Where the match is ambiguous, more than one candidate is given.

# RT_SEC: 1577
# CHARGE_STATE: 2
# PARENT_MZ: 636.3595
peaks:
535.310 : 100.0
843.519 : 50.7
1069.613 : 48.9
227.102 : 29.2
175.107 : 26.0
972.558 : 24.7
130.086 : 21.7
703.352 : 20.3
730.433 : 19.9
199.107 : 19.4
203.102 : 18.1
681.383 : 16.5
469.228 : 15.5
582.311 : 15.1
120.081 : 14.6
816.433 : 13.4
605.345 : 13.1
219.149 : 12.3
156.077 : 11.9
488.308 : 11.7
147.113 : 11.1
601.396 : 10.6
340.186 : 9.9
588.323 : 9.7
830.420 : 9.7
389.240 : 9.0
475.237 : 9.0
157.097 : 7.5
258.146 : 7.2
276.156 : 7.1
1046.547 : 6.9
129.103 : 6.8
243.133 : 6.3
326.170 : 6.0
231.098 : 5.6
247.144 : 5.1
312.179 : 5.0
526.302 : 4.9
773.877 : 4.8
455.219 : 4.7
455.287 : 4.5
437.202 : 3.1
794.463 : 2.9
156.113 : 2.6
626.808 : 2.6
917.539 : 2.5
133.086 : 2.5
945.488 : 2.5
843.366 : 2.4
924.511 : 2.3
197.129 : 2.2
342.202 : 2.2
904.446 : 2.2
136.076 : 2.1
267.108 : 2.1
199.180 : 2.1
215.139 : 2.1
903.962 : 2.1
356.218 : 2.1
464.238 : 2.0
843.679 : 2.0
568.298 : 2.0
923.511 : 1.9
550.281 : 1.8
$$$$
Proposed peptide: TTPELEIVLQ(deam)K
Estimated confidence: 99%
Chemical formula: C57H98N12O20
Mass error: +1.9 ppm
Backbone bonds with an ion: 9 of 10
Source protein: Elongator complex protein 1 (ELP1, O95163)
Location: 847-857
Species: Homo sapiens
Precursor neutral mass: 1270.704 Da
Order not fixed by the main ion series: none
Ion assignments:
535.310,y9²⁺
843.519,y7
1069.613,y9
227.102,internal PE
175.107,a2
972.558,y8
130.086,y1-NH3
730.433,y6
199.107,internal TP
203.102,b2
681.383,internal PELEIV
469.228,internal PELE
582.311,internal PELEI
488.308,y4
147.113,y1
601.396,y5
340.186,internal PEL
389.240,y3
258.146,y2-H2O
276.156,y2
129.103,y1-H2O
243.133,internal EL
526.302,y9-H2O²⁺
455.287,internal LEIV
342.202,internal EIV
215.139,internal EL-CO
356.218,internal LEI

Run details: Species: Homo sapiens. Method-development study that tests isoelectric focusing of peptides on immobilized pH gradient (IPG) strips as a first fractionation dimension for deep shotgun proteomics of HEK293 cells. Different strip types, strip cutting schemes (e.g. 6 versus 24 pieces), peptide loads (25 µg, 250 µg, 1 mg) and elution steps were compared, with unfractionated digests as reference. Sample details: run type: fraction series; strain: HEK293; material: cells; fraction: 09. Proteins were proteolysed with trypsin. The method of fragmentation was HCD.